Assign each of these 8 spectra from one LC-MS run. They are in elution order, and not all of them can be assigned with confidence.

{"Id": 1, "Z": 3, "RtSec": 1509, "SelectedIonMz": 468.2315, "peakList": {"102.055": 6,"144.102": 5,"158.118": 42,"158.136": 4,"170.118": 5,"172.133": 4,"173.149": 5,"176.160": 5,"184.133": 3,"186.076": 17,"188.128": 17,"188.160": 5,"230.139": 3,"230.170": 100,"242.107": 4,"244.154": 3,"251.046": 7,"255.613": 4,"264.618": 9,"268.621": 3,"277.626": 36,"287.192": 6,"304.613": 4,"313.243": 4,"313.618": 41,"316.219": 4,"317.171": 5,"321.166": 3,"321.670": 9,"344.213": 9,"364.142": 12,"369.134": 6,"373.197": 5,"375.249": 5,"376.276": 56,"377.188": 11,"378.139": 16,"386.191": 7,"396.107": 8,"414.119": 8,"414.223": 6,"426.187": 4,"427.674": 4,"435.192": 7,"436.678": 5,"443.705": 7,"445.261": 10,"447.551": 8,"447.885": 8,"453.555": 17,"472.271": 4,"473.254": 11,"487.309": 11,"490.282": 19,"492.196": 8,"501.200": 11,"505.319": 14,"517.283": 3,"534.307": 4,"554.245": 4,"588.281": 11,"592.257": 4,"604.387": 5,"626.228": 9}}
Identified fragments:
376.28 → y1 +K(tmt)
321.67 → y3(2+) +VE(ca)
386.19 → y4(2+) +E
443.71 → y5(2+) +D
287.19 → b1 +(tmt)-G
517.28 → b3 +TE
377.19 → y4-H2O(2+)
435.19 → y5-NH3(2+)
102.06 → imm E
230.17 → intact tag
Peptide matches:
1) (tmt)-GTEDEVEK(tmt) + a calcium ion in place of two protons (+37.947 Da) (site open)	90%
Source protein: Tropomyosin beta chain (Tpm2, P58774); Residues: 52-59

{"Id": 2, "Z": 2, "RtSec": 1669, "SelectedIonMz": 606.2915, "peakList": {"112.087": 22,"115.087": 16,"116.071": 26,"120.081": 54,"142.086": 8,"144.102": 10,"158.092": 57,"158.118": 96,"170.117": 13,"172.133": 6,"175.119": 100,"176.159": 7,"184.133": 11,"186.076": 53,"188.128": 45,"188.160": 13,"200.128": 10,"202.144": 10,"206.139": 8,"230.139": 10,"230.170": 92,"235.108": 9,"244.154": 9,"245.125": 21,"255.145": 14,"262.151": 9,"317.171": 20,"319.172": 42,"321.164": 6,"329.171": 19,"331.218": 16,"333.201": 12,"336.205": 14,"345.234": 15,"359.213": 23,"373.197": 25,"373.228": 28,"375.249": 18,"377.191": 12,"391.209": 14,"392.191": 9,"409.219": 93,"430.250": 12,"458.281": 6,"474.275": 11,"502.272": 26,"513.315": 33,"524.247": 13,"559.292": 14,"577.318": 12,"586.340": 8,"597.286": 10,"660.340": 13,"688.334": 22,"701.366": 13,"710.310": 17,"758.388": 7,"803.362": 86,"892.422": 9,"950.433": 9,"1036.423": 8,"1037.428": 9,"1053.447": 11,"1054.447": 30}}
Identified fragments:
175.12 → y1 +R
262.15 → y2 +S
409.22 → y3 +F
524.25 → y4 +D
710.31 → y6 +GE
373.23 → b1 +(tmt)-E(me)
502.27 → b2 +E
559.29 → b3 +G
688.33 → b4 +E
803.36 → b5 +D
950.43 → b6 +F
158.09 → y1-NH3
245.13 → y2-NH3
391.21 → y3-H2O
392.19 → y3-NH3
345.23 → a1
474.28 → a2
660.34 → a4
597.29 → prec-H2O(2+)
235.11 → internal-FS
112.09 → imm R-NH3
120.08 → imm F
230.17 → intact tag
Peptide matches:
1) (tmt)-E(me)EGEDFSR	45%
2) (tmt)-EE(me)GEDFSR	45%
These differ only in where the modification sits.
Source protein: Histidine rich calcium binding protein (Hrc, G5E8J6); Residues: 75-82

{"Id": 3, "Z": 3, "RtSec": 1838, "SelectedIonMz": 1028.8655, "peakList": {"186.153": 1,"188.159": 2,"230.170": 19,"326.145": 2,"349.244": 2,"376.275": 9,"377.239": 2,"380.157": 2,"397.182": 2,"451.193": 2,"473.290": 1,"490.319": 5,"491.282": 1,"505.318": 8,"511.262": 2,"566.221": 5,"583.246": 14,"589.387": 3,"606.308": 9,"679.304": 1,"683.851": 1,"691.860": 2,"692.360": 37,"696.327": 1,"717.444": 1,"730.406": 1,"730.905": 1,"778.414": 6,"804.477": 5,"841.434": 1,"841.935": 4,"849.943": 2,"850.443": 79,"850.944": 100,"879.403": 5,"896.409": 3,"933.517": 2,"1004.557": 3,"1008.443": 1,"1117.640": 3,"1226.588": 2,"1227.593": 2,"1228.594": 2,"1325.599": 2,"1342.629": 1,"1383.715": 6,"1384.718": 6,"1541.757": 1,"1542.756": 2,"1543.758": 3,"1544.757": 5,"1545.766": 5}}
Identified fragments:
376.28 → y1 +K(tmt)
490.32 → y2 +N
589.39 → y3 +V
717.44 → y4 +Q
804.48 → y5 +S
933.52 → y6 +E
1004.56 → y7 +A
1117.64 → y8 +I
730.41 → y11(2+) +RAD
473.29 → y2-NH3
850.44 → y13-H2O(2+)
230.17 → intact tag
730.91 → y11(2+) M+1
850.94 → y13-H2O(2+) M+1
Peptide matches:
1) (tmt)-K(succ)AQHELEEAEERADIAESQVNK(tmt) via the M+2 peak	40%

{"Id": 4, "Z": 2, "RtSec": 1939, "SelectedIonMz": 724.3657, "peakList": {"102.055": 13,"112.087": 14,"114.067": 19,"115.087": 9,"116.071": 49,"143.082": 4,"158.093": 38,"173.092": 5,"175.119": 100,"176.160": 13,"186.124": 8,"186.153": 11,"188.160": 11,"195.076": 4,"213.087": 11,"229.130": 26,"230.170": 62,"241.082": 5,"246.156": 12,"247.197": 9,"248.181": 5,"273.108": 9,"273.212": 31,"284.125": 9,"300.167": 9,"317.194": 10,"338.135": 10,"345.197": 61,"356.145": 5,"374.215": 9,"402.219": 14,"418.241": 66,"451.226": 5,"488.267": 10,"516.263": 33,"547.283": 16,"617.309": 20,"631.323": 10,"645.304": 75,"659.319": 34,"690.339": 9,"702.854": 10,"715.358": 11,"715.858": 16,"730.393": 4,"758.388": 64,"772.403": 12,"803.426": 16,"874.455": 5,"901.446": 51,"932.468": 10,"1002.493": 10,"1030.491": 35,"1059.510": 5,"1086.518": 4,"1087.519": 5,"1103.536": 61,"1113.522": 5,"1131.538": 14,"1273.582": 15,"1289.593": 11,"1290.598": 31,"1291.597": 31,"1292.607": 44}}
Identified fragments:
175.12 → y1 +R
246.16 → y2 +A
317.19 → y3 +A
418.24 → y4 +T
547.28 → y5 +E
690.34 → y6 +E(me)
803.43 → y7 +L
932.47 → y8 +E
1103.54 → y10 +GN
345.20 → b1 +(tmt)-D
402.22 → b2 +G
516.26 → b3 +N
645.30 → b4 +E
758.39 → b5 +L
901.45 → b6 +E(me)
1030.49 → b7 +E
1131.54 → b8 +T
158.09 → y1-NH3
229.13 → y2-NH3
300.17 → y3-NH3
1113.52 → b8-H2O
488.27 → a3
617.31 → a4
730.39 → a5
1002.49 → a7
715.36 → prec-H2O(2+)
715.86 → prec-NH3(2+)
115.09 → internal-AA-CO
143.08 → internal-AA
173.09 → internal-TA
273.11 → internal-E(me)E
102.06 → imm E
112.09 → imm R-NH3
230.17 → intact tag
Peptide matches:
1) (tmt)-DGNELE(me)ETAAR	90%
Share of listed intensity explained: 68%; Bonds covered: 10 of 10; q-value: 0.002; Source protein: Titin (Ttn, A2ASS6); Residues: 26533-26543; Residues whose order the peaks leave open: none

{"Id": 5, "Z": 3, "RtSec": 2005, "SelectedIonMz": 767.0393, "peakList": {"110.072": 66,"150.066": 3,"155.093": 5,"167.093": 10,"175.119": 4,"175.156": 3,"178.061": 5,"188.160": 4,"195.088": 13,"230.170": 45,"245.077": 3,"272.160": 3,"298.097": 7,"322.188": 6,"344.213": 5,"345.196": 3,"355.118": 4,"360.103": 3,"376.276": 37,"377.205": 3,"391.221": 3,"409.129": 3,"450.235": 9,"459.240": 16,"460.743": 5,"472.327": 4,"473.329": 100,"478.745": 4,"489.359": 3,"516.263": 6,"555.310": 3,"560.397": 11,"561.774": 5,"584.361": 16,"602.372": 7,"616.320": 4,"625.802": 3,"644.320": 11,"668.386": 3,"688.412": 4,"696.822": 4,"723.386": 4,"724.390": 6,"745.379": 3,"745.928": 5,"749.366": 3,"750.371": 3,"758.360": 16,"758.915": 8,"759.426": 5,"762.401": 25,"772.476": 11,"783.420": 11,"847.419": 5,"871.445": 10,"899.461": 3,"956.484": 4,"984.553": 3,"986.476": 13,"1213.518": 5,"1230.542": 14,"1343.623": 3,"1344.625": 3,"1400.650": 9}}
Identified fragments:
376.28 → y1 +K(tmt)
473.33 → y2 +P
602.37 → y3 +E
762.40 → y4 +C(cam)
899.46 → y5 +H
450.24 → y5(2+)
956.48 → y6 +G
478.75 → y6(2+)
344.21 → b1 +(tmt)-N
459.24 → b2 +N(deam)
516.26 → b3 +G
644.32 → b4 +Q
758.36 → b5 +N
871.45 → b6 +L
986.48 → b7 +D
1230.54 → b9 +ED
1343.62 → b10 +L
1400.65 → b11 +G
584.36 → y3-H2O
745.38 → y4-NH3
1213.52 → b9-NH3
167.09 → internal-GH-CO
195.09 → internal-GH
245.08 → internal-DE
298.10 → internal-HC(cam)
355.12 → internal-GHC(cam)
360.10 → internal-DED
110.07 → imm H
230.17 → intact tag
1344.63 → b10 M+1
Peptide matches:
1) (tmt)-NN(deam)GQNLDEDLGHC(cam)EPK(tmt)	90%
2) (tmt)-N(deam)NGQNLDEDLGHC(cam)EPK(tmt)	10%
These differ only in where the modification sits.
Share of listed intensity explained: 75%; Bonds covered: 14 of 15; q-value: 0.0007; Source protein: GrpE protein homolog 1, mitochondrial (Grpel1, Q99LP6); Residues: 35-50; Residues whose order the peaks leave open: E8-D9

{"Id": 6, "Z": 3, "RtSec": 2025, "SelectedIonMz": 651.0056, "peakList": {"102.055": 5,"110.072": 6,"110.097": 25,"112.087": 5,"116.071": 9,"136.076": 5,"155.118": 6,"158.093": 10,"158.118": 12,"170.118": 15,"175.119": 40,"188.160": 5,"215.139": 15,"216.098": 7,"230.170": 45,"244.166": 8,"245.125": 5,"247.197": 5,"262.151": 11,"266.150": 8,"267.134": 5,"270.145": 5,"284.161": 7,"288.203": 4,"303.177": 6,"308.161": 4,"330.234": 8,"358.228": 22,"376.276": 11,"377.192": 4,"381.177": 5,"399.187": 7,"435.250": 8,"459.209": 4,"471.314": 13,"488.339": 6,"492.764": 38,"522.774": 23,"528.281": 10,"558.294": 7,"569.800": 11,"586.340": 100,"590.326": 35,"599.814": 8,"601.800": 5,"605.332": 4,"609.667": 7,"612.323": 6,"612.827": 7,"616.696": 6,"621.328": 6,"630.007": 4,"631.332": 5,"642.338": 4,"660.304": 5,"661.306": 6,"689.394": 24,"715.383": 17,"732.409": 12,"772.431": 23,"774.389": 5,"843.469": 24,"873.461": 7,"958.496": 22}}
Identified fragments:
175.12 → y1 +R
262.15 → y2 +S
590.33 → y5 +SQL
689.39 → y6 +V
358.23 → b1 +(tmt)-Q
471.31 → b2 +L
586.34 → b3 +D
715.38 → b4 +E
158.09 → y1-NH3
245.13 → y2-NH3
873.46 → y8-H2O
330.23 → a1
102.06 → imm E
112.09 → imm R-NH3
230.17 → intact tag
Peptide matches:
1) (tmt)-QLDEK(succ)DAMVSQLSR via the M+2 peak	90%
Share of listed intensity explained: 44%; Bonds covered: 8 of 13; Source protein: Myosin-4 (Myh4, Q5SX39); Residues: 1294-1307; Residues whose order the peaks leave open: K5-M8, S10-L12

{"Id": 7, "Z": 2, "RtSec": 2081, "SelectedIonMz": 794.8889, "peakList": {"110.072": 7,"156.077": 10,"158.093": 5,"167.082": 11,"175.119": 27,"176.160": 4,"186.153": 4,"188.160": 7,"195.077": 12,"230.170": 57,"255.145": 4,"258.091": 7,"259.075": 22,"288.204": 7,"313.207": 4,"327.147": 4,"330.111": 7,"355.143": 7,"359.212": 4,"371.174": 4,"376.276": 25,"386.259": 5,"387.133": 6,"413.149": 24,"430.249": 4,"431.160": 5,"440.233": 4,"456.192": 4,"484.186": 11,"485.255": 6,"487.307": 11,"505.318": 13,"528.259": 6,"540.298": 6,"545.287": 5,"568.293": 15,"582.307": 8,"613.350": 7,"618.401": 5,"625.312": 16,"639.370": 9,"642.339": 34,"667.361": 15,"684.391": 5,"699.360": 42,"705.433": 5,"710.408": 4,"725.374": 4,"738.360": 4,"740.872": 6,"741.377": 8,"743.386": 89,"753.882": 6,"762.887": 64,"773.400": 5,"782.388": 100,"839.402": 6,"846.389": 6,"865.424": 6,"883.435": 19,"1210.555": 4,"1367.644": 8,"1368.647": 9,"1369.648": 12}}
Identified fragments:
175.12 → y1 +R
288.20 → y2 +L
545.29 → y4 +PC(cam)
642.34 → y5 +P
743.39 → y6 +T
846.39 → b6
158.09 → y1-NH3
528.26 → y4-NH3
625.31 → y5-NH3
725.37 → y6-H2O
568.29 → b4-CH4SO
667.36 → b5-CH4SO
782.39 → b6-CH4SO
883.44 → b7-CH4SO
762.89 → prec-CH4SO(2+)
355.14 → internal-PPC(cam)
371.17 → internal-PC(cam)L
456.19 → internal-TPPC(cam)
230.17 → intact tag
Peptide matches:
1) (tmt)-M(ox)D(-h2o)GTVDTPPC(cam)LR	20%
2) (tmt)-M(ox)DGTVD(-h2o)TPPC(cam)LR	20%
These differ only in where the modification sits.

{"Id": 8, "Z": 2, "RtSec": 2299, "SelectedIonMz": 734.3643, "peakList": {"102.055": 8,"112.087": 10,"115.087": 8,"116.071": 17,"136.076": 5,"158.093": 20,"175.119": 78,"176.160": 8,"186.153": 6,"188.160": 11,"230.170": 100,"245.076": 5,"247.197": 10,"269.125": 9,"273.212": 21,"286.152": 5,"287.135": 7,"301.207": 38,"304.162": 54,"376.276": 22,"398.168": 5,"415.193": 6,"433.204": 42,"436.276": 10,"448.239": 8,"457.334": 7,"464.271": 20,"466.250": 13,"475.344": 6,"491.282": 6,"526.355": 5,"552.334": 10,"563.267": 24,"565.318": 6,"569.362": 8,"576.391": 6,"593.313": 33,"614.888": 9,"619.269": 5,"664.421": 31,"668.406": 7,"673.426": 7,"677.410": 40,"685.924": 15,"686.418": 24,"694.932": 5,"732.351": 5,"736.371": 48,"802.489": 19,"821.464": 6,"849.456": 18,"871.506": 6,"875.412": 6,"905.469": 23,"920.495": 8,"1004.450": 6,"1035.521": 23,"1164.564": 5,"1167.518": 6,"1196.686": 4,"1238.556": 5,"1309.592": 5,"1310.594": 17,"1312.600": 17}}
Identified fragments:
175.12 → y1 +R
304.16 → y2 +E
433.20 → y3 +E
619.27 → y5 +AD
732.35 → y6 +I
875.41 → y7 +E(me)
1004.45 → y8 +E
1167.52 → y9 +Y
301.21 → b1 +(tmt)-A
464.27 → b2 +Y
593.31 → b3 +E
736.37 → b4 +E(me)
849.46 → b5 +I
920.50 → b6 +A
1035.52 → b7 +D
1164.56 → b8 +E
158.09 → y1-NH3
286.15 → y2-H2O
287.14 → y2-NH3
415.19 → y3-H2O
273.21 → a1
436.28 → a2
565.32 → a3
821.46 → a5
245.08 → internal-DE
102.06 → imm E
112.09 → imm R-NH3
136.08 → imm Y
230.17 → intact tag
Peptide matches:
1) (tmt)-AYEE(me)IADEER	90%
Share of listed intensity explained: 59%; Bonds covered: 9 of 9; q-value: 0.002; Source protein: Myomesin 2 (Myom2, Q14BI5); Residues: 946-955; Residues whose order the peaks leave open: none

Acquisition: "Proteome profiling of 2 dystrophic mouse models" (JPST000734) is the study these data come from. The origin of the sample is Mus musculus. Sample details: strain: C57BL/6 background; material: tibialis anterior muscle; health: mixed: healthy and Duchenne muscular dystrophy models; time: 16 weeks of age; multiplexed genotypes: wild type, mdx, mdx52 (3 mice each); fraction: IEF fraction 19. Digestion was done with trypsin. Acquisition details: instrument Q Exactive, fragmentation HCD.